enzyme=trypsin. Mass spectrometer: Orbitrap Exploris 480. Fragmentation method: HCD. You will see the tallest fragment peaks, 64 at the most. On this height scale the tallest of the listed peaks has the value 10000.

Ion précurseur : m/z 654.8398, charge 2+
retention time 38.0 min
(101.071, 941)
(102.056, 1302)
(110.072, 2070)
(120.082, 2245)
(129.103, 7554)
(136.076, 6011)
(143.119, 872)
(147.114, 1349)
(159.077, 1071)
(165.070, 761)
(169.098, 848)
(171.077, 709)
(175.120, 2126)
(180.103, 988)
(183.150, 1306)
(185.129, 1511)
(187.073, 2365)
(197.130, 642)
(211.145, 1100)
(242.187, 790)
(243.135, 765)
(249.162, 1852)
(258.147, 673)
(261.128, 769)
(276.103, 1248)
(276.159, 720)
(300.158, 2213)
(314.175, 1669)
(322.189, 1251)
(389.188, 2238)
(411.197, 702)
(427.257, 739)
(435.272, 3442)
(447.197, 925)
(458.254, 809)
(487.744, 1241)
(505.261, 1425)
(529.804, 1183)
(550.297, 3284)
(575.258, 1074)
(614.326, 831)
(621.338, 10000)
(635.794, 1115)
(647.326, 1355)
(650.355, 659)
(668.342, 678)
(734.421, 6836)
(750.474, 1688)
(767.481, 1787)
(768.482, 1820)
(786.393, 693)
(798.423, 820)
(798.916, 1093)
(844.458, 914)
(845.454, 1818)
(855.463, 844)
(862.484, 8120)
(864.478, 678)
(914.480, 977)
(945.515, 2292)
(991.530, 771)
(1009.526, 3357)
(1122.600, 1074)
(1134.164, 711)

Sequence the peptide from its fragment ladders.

Neutral precursor mass: 1307.665 Da, from m/z 654.8398 at charge 2+.

y ladder from the C-terminus, baseline water + proton = 19.018:
y1 175.120: +156.102 = R
y2 322.189: +147.069 = F
y3 435.272: +113.083 = L/I
y4 550.297: +115.025 = D
y5 621.338: +71.041 = A
y6 734.421: +113.083 = L/I
y7 862.484: +128.063 = Q
y8 1009.526: +147.042 = M(+15.99)
y9 1122.600: +113.074 = L/I
Difference between MH+ and the last y ion: 186.07 = a gap, perhaps W, or A + D, or E + G

b ions: N-terminus first, starting mass one proton (1.007):
b? 187.073: +186.066 = a gap, perhaps W, or A + D, or E + G
b? 300.158: +113.085 = L/I
b? 447.197: +147.039 = M(+15.99)
b? 575.258: +128.061 = Q

From these steps alone: <186.066>LM(ox)QLADLFR. L is written for L/I.

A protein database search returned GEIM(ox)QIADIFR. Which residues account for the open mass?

GE accounts for the 186.066 gap (calc. 186.064).
The peptide's calculated mass is 1307.654 Da.

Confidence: 99%
Ion assignments:
101.071: imm(Q)
102.056: imm(E)
120.082: imm(F)
159.077: a2
175.120: y1
185.129: internal-IA
187.073: b2
243.135: internal-EI
261.128: internal-IM(ox)
276.103: internal-M(ox)Q
300.158: b3
322.189: y2
389.188: internal-IM(ox)Q
435.272: y3
447.197: b4
505.261: y8^2
550.297: y4
575.258: b5
621.338: y5
734.421: y6
844.458: y7-18
845.454: y7-17
862.484: y7
945.515: y8-64
1009.526: y8
1122.600: y9